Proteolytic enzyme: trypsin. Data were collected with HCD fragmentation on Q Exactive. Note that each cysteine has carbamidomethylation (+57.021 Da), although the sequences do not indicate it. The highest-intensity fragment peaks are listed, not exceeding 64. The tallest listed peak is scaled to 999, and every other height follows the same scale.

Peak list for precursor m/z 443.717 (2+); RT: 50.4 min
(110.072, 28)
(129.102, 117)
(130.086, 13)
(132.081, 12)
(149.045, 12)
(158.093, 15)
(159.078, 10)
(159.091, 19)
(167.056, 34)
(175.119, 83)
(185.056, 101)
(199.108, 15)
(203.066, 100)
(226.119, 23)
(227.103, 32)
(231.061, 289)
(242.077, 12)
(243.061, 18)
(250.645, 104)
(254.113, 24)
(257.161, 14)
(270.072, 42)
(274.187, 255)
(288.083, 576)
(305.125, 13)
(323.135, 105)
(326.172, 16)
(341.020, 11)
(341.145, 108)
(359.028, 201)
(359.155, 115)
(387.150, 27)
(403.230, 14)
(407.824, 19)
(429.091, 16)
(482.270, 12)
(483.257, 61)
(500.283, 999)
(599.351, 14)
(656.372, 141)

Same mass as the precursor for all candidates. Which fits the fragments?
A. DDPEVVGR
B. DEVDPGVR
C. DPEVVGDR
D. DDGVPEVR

Which one? D, DDGVPEVR. Count the b and y ions that match: 3 for A, 2 for B, 1 for C and 10 for D.

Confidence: near certain
What each peak is: y1 175.119, y2 274.187, y3 403.230, y4 500.283, y4++ 250.645, y5 599.351, y6 656.372, b2 231.061, b3 288.083, b4 387.150, y1-NH3 158.093, y2-NH3 257.161, y4-H2O 482.270, y4-NH3 483.257, b3-H2O 270.072, a2 203.066, a4 359.155, internal-PE-CO 199.108, internal-PE 227.103, internal-VPE 326.172